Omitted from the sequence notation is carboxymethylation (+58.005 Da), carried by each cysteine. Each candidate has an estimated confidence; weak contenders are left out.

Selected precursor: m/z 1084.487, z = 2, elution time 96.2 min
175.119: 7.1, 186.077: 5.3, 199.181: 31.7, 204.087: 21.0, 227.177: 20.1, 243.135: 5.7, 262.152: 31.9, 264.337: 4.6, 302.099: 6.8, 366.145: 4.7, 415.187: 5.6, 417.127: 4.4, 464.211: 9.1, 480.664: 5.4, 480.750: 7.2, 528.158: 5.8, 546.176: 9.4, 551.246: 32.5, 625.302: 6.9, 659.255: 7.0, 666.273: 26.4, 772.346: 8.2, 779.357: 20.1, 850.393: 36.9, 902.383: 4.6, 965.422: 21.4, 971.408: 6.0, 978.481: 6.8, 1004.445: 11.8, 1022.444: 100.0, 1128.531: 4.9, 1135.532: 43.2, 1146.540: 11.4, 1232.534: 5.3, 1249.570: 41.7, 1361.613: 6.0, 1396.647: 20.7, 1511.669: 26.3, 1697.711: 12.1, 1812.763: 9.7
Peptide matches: {"LLEDGEDFNLGDALDSSN[+0.9840]SR": 0.98}
Modifications: deamidation on N18
Formula: C89H138N24O39
Calculated monoisotopic mass: 2166.9553 Da
Explained intensity: 86%
Backbone bonds with an ion: 16 of 19
Protein: Keratin 18 (KRT18, A0A5G2RBD3)
Location: 382-401
Taxon: Sus scrofa
Observed mass: 2166.959 Da
Order not shown by the fragments: G5-E6, S17-N18
Marked peaks:
175.119	y1
199.181	a2
227.177	b2
243.135	int LE
262.152	y2
302.099	int EDG
415.187	int LEDG
417.127	int DGED
464.211	y4
551.246	y5
666.273	y6
772.346	b7
779.357	y7
850.393	y8
965.422	y9
971.408	y18^2+
1004.445	y10-H2O
1022.444	y10
1128.531	b10-H2O
1135.532	y11
1146.540	b10
1232.534	y12-NH3
1249.570	y12
1396.647	y13
1511.669	y14
1697.711	y16
1812.763	y17

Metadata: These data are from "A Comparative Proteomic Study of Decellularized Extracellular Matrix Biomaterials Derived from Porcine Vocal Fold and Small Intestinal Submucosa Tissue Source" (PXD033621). Taxonomy: Sus scrofa. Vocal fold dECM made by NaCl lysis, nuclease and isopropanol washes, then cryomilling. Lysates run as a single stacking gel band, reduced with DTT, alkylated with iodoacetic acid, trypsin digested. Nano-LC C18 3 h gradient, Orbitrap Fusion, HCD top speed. Conditions of this sample: material: vocal fold; treatment: decellularized. Digestion enzyme: trypsin. MS instrument: Orbitrap Fusion.